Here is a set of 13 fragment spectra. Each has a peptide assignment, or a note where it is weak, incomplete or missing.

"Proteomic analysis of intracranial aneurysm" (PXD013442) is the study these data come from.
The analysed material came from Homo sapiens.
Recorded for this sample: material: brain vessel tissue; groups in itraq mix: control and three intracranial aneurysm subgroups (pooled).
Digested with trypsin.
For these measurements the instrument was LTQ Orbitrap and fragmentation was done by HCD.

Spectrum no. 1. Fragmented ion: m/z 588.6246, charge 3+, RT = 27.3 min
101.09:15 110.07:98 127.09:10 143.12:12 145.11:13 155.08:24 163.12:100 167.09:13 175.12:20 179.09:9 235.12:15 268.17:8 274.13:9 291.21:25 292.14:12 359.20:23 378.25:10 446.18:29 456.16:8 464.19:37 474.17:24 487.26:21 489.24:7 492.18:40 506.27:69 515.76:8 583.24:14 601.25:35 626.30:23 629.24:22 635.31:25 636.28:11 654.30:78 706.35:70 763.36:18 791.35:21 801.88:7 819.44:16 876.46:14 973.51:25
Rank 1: [iTRAQ4plex]-E[Dehydrated]SSSHHPGIAEFPSR, doubtful; alternatively [iTRAQ4plex]-ES[Dehydrated]SSHHPGIAEFPSR, doubtful; alternatively [iTRAQ4plex]-ESS[Dehydrated]SHHPGIAEFPSR, doubtful; alternatively [iTRAQ4plex]-ESSS[Dehydrated]HHPGIAEFPSR, doubtful
Positional isomers that this scan does not fully resolve.
Measured neutral mass: 1762.852 Da
Explained peaks under the best match: 110.07 (imm H); 127.09 (int PG-CO); 145.11 (cleaved tag); 155.08 (int PG); 175.12 (y1+); 235.12 (int HP); 268.17 (int PGI); 292.14 (int HPG); 359.20 (y3+); 487.26 (y9++); 489.24 (y4-NH3+); 506.27 (y4+); 626.30 (a5+); 635.31 (y5+); 636.28 (b5-H2O+); 654.30 (b5+); 706.35 (y6+); 763.36 (a6+); 791.35 (b6+); 819.44 (y7+); 876.46 (y8+); 973.51 (y9+)

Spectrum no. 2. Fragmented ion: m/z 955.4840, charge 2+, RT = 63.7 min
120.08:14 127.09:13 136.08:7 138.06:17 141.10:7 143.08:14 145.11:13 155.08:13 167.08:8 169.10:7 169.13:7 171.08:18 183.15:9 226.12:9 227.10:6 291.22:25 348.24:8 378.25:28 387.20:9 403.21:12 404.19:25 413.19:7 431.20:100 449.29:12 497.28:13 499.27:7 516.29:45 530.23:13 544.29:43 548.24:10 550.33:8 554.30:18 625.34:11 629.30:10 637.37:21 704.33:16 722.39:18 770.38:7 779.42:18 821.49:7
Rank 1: [iTRAQ4plex]-N[Deamidated]GNLPEFGDAISTASK[iTRAQ4plex], leaning; alternatively [iTRAQ4plex]-NGN[Deamidated]LPEFGDAISTASK[iTRAQ4plex], doubtful
Positional isomers that this scan does not fully resolve.
Measured neutral mass: 1908.953 Da
Explained peaks under the best match: 120.08 (imm F); 145.11 (cleaved tag); 227.10 (int PE); 291.22 (y1+); 378.25 (y2+); 403.21 (a3+); 413.19 (b3-H2O+); 431.20 (b3+); 449.29 (y3+); 516.29 (a4+); 544.29 (b4+); 550.33 (y4+); 637.37 (y5+); 770.38 (b6+); 821.49 (y7+)

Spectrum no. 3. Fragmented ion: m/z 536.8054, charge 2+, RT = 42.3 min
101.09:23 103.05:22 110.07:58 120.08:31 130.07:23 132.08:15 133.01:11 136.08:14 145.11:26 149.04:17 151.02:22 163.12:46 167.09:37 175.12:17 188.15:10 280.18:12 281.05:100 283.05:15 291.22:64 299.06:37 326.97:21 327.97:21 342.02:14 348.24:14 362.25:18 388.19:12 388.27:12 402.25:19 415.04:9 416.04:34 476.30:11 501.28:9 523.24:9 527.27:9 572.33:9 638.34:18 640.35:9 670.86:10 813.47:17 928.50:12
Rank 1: [iTRAQ4plex]-N[Deamidated]GAIHIFR, leaning
Measured neutral mass: 1071.596 Da
Explained peaks: 110.07 (imm H); 120.08 (imm F); 145.11 (cleaved tag); 175.12 (y1+); 388.19 (b3+); 501.28 (b4+); 572.33 (y4+); 638.34 (b5+); 813.47 (y7+)

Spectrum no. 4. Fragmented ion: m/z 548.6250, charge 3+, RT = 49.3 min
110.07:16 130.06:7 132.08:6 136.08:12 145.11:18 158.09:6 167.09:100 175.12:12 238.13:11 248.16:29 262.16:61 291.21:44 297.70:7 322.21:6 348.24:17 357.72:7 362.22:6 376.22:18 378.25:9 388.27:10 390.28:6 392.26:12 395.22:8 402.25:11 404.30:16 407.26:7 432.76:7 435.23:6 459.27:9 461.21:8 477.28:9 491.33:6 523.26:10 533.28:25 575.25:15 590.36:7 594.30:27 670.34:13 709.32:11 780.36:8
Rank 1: [iTRAQ4plex]-IAH[Carbamidomethyl]VELADAGQYR, leaning
Measured neutral mass: 1642.853 Da
Explained peaks: 110.07 (imm H); 136.08 (imm Y); 145.11 (cleaved tag); 158.09 (y1-NH3+); 175.12 (y1+); 262.16 (b3++); 376.22 (b5++); 432.76 (b6++); 459.27 (b7-H2O++); 523.26 (y4+); 594.30 (y5+); 709.32 (y6+); 780.36 (y7+)

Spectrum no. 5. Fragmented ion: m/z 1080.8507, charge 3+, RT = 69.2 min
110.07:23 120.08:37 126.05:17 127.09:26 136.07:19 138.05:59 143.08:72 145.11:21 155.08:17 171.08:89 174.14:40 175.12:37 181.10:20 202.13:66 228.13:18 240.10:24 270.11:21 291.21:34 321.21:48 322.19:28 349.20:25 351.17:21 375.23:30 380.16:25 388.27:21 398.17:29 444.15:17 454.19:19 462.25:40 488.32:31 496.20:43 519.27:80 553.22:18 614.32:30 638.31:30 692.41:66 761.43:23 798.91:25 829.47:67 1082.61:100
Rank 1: [iTRAQ4plex]-GFP[Oxidation]GPP[Oxidation]GP[Oxidation]DGLP[Oxidation]GSM[Oxidation]GPP[Oxidation]GTPSVDHGFLVTR, doubtful; alternatively [iTRAQ4plex]-GFP[Oxidation]GP[Oxidation]P[Oxidation]GPDGLP[Oxidation]GSM[Oxidation]GPP[Oxidation]GTPSVDHGFLVTR, doubtful; alternatively [iTRAQ4plex]-GFP[Oxidation]GP[Oxidation]P[Oxidation]GP[Oxidation]DGLP[Oxidation]GSMGPP[Oxidation]GTPSVDHGFLVTR, doubtful
Positional isomers that this scan does not fully resolve.
Measured neutral mass: 3239.530 Da
Explained peaks under the best match: 110.07 (imm H); 120.08 (imm F); 127.09 (int GP-CO); 143.08 (int P[Oxidation]G-CO); 145.11 (cleaved tag); 155.08 (int GP); 171.08 (int P[Oxidation]G); 174.14 (a1+); 175.12 (y1+); 202.13 (b1+); 321.21 (a2+); 349.20 (b2+); 375.23 (y3+); 462.25 (b3+); 488.32 (y4+); 496.20 (int PP[Oxidation]GP[Oxidation]D); 519.27 (b4+); 553.22 (int PP[Oxidation]GP[Oxidation]DG); 614.32 (y11++); 692.41 (y6+); 829.47 (y7+)

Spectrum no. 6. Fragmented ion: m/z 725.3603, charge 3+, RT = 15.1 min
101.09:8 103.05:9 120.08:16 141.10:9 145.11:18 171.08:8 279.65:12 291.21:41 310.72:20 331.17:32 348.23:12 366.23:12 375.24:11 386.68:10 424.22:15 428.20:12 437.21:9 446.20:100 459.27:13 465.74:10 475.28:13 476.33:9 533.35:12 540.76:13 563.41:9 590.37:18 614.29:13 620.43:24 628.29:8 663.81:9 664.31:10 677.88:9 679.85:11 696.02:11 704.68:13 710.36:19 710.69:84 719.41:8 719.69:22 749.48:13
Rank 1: [iTRAQ4plex]-ADDK[Glutaryl]ETC[Carbamidomethyl]FAEEGK[iTRAQ4plex]K[iTRAQ4plex], fairly confident
Calculated mass: 2173.0574 Da; Intensity explained: 46%; Measured neutral mass: 2173.059 Da
Explained peaks: 120.08 (imm F); 145.11 (cleaved tag); 291.21 (y1+); 310.72 (y3++); 331.17 (b2+); 366.23 (y4-H2O++); 375.24 (y4++); 446.20 (b3+); 459.27 (int EGK[iTRAQ4plex]); 475.28 (y6++); 563.41 (y2+); 620.43 (y3+); 749.48 (y4+)

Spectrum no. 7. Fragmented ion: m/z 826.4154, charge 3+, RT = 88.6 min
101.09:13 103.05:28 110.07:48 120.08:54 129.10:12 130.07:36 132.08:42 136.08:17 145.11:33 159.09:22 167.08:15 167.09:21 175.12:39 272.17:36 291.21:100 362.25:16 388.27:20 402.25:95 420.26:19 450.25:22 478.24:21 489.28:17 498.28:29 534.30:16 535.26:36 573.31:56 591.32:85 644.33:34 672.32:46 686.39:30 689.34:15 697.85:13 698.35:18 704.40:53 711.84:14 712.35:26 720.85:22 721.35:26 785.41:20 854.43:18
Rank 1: [iTRAQ4plex]-EGFGHLSPTGTTE[Dehydrated]FWLGNEK[iTRAQ4plex], doubtful; alternatively [iTRAQ4plex]-EGFGHLS[Dehydrated]PTGTTEFWLGNEK[iTRAQ4plex], doubtful; alternatively [iTRAQ4plex]-EGFGHLSPT[Dehydrated]GTTEFWLGNEK[iTRAQ4plex], doubtful; alternatively [iTRAQ4plex]-EGFGHLSPTGT[Dehydrated]TEFWLGNEK[iTRAQ4plex], doubtful
Positional isomers that this scan does not fully resolve.
Measured neutral mass: 2476.224 Da
Explained peaks under the best match: 110.07 (imm H); 120.08 (imm F); 145.11 (cleaved tag); 159.09 (imm W); 291.21 (y1+); 402.25 (y2-H2O+); 420.26 (y2+); 450.25 (a3+); 478.24 (b3+); 534.30 (y3+); 535.26 (b4+); 573.31 (y4-H2O+); 591.32 (y4+); 644.33 (a5+); 672.32 (b5+); 686.39 (y5-H2O+); 704.40 (y5+); 711.84 (b13-H2O++); 720.85 (b13++); 721.35 (b13++ isotope); 785.41 (b6+); 854.43 (b7-H2O+)

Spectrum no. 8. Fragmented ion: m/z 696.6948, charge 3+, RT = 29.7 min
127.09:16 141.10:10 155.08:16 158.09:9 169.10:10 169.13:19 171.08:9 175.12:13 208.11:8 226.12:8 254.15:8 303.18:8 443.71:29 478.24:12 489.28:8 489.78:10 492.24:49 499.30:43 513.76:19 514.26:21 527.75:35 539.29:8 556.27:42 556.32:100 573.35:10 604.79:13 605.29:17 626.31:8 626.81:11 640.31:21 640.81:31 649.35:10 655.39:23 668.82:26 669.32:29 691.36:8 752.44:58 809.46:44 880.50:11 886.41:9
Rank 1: [iTRAQ4plex]-SGD[Dehydrated]RGETGPAGPAGPVGPVGAR, doubtful; alternatively [iTRAQ4plex]-SGDRGE[Dehydrated]TGPAGPAGPVGPVGAR, doubtful; alternatively [iTRAQ4plex]-S[Dehydrated]GDRGETGPAGPAGPVGPVGAR, doubtful; alternatively [iTRAQ4plex]-SGDRGET[Dehydrated]GPAGPAGPVGPVGAR, doubtful
Positional isomers that this scan does not fully resolve.
Measured neutral mass: 2087.063 Da
Explained peaks under the best match: 127.09 (int GP-CO); 141.10 (int PA-CO); 155.08 (int GP); 158.09 (y1-NH3+); 169.10 (int PA); 175.12 (y1+); 226.12 (int GPA); 254.15 (int GPV); 303.18 (y3+); 443.71 (b8++); 489.28 (y11++); 489.78 (y11++ isotope); 492.24 (b9++); 499.30 (y5+); 527.75 (b10++); 539.29 (y6-NH3+); 556.27 (b11++); 556.32 (y6+); 604.79 (b12++); 605.29 (b12++ isotope); 640.31 (b13++); 640.81 (b13++ isotope); 655.39 (y7+); 668.82 (b14++); 669.32 (b14++ isotope); 752.44 (y8+); 809.46 (y9+); 880.50 (y10+); 886.41 (b8+)

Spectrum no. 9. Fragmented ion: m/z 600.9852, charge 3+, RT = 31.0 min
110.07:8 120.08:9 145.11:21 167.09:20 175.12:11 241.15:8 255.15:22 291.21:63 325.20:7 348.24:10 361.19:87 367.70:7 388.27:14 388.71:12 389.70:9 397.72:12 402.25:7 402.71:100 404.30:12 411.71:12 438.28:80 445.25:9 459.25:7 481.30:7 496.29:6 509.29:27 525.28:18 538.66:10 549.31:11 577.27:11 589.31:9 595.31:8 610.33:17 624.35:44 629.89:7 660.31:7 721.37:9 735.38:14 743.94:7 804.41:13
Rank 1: [iTRAQ4plex]-LGH[Carbamidomethyl]PDTLNQGEFK[iTRAQ4plex], leaning
Measured neutral mass: 1799.934 Da
Explained peaks: 110.07 (imm H); 120.08 (imm F); 145.11 (cleaved tag); 255.15 (b3++); 291.21 (y1+); 361.19 (b5++); 367.70 (y5-H2O++); 402.71 (b6-H2O++); 411.71 (b6++); 438.28 (y2+); 459.25 (b7-H2O++); 481.30 (a3+); 509.29 (b3+); 525.28 (b8++); 549.31 (y3-H2O+); 589.31 (b9++); 595.31 (precursor-NH3+++); 624.35 (y4+); 721.37 (b5+); 735.38 (y5-NH3+); 804.41 (b6-H2O+)

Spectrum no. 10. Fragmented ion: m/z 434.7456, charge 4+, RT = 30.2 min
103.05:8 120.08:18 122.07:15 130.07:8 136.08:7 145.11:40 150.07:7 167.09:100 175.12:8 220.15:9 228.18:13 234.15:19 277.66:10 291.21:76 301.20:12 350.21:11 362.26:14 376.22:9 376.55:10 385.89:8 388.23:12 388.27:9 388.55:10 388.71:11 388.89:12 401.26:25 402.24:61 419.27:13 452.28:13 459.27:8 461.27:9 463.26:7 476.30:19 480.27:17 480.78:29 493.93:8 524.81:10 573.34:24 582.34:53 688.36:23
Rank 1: [iTRAQ4plex]-ITVDDK[iTRAQ4plex]H[Carbamidomethyl]YQK[iTRAQ4plex], leaning
Measured neutral mass: 1734.953 Da
Explained peaks: 136.08 (imm Y); 145.11 (cleaved tag); 291.21 (y1+); 350.21 (y5+++); 388.23 (int DK[iTRAQ4plex]); 388.55 (y6+++); 388.71 (y4++); 388.89 (y6+++ isotope); 401.26 (y2-H2O+); 402.24 (y2-NH3+); 419.27 (y2+); 480.78 (b6++); 524.81 (y5++); 573.34 (b4+); 582.34 (y3+); 688.36 (b5+)

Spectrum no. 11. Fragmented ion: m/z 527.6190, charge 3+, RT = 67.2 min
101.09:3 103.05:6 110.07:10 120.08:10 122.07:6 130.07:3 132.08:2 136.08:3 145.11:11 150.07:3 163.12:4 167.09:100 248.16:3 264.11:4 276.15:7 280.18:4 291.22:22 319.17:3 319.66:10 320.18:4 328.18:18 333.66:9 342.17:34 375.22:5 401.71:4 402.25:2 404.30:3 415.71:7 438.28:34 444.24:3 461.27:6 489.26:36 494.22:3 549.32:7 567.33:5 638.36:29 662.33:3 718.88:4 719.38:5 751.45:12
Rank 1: [iTRAQ4plex]-MVNH[Carbamidomethyl]FIAEFK[iTRAQ4plex], fairly confident
Calculated mass: 1579.8425 Da; Intensity explained: 55%; Measured neutral mass: 1579.835 Da
Explained peaks: 110.07 (imm H); 120.08 (imm F); 145.11 (cleaved tag); 248.16 (a1+); 276.15 (b1+); 291.22 (y1+); 333.66 (b4-NH3++); 342.17 (b4++); 375.22 (b2+); 415.71 (b5++); 438.28 (y2+); 461.27 (a3+); 489.26 (b3+); 549.32 (y3-H2O+); 567.33 (y3+); 638.36 (y4+); 751.45 (y5+)

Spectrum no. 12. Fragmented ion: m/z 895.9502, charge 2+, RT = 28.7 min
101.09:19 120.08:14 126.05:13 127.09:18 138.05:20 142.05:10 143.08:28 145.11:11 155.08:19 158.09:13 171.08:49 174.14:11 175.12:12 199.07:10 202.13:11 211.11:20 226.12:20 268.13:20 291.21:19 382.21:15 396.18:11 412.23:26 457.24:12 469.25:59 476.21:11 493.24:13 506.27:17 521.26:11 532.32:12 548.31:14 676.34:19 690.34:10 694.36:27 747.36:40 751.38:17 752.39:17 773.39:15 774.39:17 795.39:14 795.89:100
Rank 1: [iTRAQ4plex]-GPP[Oxidation]GPQGPP[Oxidation]GPP[Oxidation]GPSFR, leaning
Measured neutral mass: 1789.886 Da
Explained peaks: 120.08 (imm F); 145.11 (cleaved tag); 158.09 (y1-NH3+); 174.14 (a1+); 175.12 (y1+); 202.13 (b1+); 268.13 (int PP[Oxidation]G); 396.18 (int P[Oxidation]GPQ); 412.23 (b3+); 469.25 (b4+); 493.24 (int PP[Oxidation]GPQ); 506.27 (y4+); 676.34 (y6+); 690.34 (y14++); 694.36 (b6+); 751.38 (b7+); 773.39 (y7+); 795.39 (y16++)

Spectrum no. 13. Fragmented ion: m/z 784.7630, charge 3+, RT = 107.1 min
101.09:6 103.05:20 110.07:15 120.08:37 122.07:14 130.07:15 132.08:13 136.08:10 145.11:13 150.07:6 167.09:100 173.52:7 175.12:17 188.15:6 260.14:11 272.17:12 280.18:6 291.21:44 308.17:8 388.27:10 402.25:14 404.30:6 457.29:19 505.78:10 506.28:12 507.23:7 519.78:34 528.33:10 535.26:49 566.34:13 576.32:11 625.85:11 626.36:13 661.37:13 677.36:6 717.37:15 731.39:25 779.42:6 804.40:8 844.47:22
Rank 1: [iTRAQ4plex]-DFQPVLH[Carbamidomethyl]LVALNSPLSGGMR, fairly confident
Calculated mass: 2351.2542 Da; Intensity explained: 47%; Measured neutral mass: 2351.267 Da
Explained peaks: 110.07 (imm H); 120.08 (imm F); 145.11 (cleaved tag); 175.12 (y1+); 260.14 (b1+); 280.18 (int LH[Carbamidomethyl]-CO); 308.17 (int LH[Carbamidomethyl]); 507.23 (y5+); 519.78 (b7++); 535.26 (b3+); 576.32 (b8++); 625.85 (b9++); 626.36 (b9++ isotope); 661.37 (b10++); 717.37 (y7+); 731.39 (b5+); 804.40 (y8+); 844.47 (b6+)